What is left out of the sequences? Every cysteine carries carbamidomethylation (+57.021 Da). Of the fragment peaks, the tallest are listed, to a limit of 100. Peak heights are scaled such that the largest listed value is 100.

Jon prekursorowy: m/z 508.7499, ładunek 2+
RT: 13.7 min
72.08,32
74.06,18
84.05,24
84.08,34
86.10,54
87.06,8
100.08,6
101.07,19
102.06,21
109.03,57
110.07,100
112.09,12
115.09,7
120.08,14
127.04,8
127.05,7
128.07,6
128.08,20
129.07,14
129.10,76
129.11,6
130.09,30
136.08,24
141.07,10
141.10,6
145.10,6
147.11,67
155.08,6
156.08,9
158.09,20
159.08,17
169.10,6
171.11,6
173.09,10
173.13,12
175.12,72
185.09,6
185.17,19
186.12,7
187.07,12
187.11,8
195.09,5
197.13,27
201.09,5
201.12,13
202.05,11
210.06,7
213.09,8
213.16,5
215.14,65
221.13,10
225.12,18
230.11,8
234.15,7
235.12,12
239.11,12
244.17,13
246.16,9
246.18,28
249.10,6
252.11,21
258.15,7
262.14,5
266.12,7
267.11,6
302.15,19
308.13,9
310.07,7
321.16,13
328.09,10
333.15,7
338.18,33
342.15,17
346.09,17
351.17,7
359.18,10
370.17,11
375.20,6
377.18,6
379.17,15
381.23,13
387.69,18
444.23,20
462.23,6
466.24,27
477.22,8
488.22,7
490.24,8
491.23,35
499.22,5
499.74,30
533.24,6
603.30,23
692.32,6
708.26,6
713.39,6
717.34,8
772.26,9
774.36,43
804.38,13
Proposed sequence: ELGNHQYR (very high)
Modifications: none
Elemental formula: C43H65N15O14
Error: +1.7 ppm
Backbone bonds with an ion: 7 of 7
Source protein: Spectrin alpha chain (spc-1, Q21408)
Taxon: Caenorhabditis elegans
Measured neutral mass: 1015.485 Da
Fragment annotation:
175.12: y1+
338.18: y2+
466.24: y3+
603.30: y4+
302.15: y4++
717.34: y5+
359.18: y5++
774.36: y6+
387.69: y6++
444.23: y7++
158.09: y1-NH3+
321.16: y2-NH3+
379.17: y6-NH3++
225.12: b2-H2O+
533.24: b5-H2O+
102.06: a1+
215.14: a2+
499.74: parent-H2O++
84.05: immonium E-H2O
86.10: immonium L/I
87.06: immonium N
101.07: immonium Q
110.07: immonium H
112.09: immonium R-NH3
129.11: immonium R
136.08: immonium Y

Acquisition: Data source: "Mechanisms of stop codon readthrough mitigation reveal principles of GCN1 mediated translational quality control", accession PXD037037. Organisms in this study: Caenorhabditis elegans and Homo sapiens. Proteins were cut into peptides with trypsin. Fragmentation was carried out by HCD, with Q Exactive HF as the instrument.